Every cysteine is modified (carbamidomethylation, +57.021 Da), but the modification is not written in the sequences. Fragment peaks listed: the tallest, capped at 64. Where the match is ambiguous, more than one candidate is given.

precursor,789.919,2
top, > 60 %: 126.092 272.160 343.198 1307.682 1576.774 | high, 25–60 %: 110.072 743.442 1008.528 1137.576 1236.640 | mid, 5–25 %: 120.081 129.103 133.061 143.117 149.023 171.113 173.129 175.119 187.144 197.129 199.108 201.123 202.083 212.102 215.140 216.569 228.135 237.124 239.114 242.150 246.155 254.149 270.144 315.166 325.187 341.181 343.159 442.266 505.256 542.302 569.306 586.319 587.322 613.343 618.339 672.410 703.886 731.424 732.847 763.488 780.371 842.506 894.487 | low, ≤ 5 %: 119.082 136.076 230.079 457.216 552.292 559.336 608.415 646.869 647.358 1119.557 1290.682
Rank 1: [+42.0106]-TKAVENYLIQMAR - high, 85%; or something unlisted - very low, 15%
Modifications: acetylation on the N-terminus
Formula: C69H115N19O21S
Calculated mass: 1577.8236 Da
Cleavages seen: 10 of 12
Neutral mass: 1577.823 Da
Residues the ladder does not order: T1-K2, Q10-M11
Peak annotations:
m/z 1307.68: y11
m/z 272.16: b2
m/z 343.20: b3
m/z 1137.58: y9
m/z 1236.64: y10
m/z 1008.53: y8
m/z 618.34: y5
m/z 254.15: b2-18
m/z 505.26: y4
m/z 894.49: y7
m/z 175.12: y1
m/z 242.15: internal IQ
m/z 731.42: y6
m/z 143.12: internal AV-28
m/z 171.11: internal AV
m/z 442.27: b4
m/z 325.19: b3-18
m/z 343.16: internal VEN
m/z 246.16: y2
m/z 136.08: Y immonium
m/z 1119.56: y9-18

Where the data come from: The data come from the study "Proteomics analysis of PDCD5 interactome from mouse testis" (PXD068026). Species sampled: Mus musculus. Conditions of this sample: material: testis; genotype: wild type; extract: PDCD5 immunoprecipitate. Cleavage enzyme: trypsin. Recorded on Q Exactive Plus. Fragment peaks have been charge-reduced to 1+ wherever their charge could be determined.